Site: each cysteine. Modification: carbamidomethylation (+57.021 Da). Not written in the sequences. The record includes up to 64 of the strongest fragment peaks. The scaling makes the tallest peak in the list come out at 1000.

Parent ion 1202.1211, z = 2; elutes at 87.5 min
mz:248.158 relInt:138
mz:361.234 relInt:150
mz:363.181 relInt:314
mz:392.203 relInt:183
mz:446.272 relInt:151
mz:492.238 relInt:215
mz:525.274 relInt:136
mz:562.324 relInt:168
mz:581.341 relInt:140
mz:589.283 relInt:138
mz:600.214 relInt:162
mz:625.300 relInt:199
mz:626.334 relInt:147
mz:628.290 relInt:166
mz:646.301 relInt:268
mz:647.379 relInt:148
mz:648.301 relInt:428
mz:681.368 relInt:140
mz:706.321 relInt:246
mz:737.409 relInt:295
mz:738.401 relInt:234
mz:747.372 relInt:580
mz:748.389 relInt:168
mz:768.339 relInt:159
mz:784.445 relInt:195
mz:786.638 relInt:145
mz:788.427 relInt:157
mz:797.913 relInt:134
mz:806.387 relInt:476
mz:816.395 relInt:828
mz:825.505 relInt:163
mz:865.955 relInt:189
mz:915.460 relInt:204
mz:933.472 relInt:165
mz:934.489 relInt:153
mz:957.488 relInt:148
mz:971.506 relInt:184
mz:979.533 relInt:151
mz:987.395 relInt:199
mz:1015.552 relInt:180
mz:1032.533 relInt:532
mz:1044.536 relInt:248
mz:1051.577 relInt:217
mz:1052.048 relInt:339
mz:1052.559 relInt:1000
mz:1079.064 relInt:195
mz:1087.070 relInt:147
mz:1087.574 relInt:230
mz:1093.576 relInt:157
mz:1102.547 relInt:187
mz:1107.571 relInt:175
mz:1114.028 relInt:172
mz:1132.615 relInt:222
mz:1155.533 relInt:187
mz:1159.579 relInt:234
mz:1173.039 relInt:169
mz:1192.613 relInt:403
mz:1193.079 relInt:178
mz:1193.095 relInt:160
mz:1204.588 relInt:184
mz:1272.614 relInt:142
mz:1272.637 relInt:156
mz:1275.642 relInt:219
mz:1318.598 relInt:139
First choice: DLQQYVSVVVLDEVGLAEDSPK
Estimated confidence: 0.90
Chemical formula: C106H171N25O38 | Calculated monoisotopic mass: 2402.2217 Da | Mass error: +2.5 ppm | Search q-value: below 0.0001 | From protein: E3 ubiquitin-protein ligase RNF213 (RNF213, Q63HN8) | Protein positions: 2833-2854 | Protein's organism: Homo sapiens | Stretches of unproven order: D1-Y5, S7-V8, L11-D12, G15-L16, A17-K22
Explained peaks: 628.290 = y6-H2O, 646.301 = y6, 648.301 = b5, 747.372 = b6, 816.395 = y8, 915.460 = y9, 933.472 = b8, 1032.533 = b9, 1044.536 = y10, 1079.064 = y20-H2O^2, 1193.095 = precursor-H2O^2, 1272.637 = y12

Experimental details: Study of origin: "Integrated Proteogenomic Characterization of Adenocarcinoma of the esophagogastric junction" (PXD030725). Source organism: Homo sapiens. The sample: material: esophagogastric junction tissue. Protease: trypsin. Tandem mass spectra were obtained on autoflex.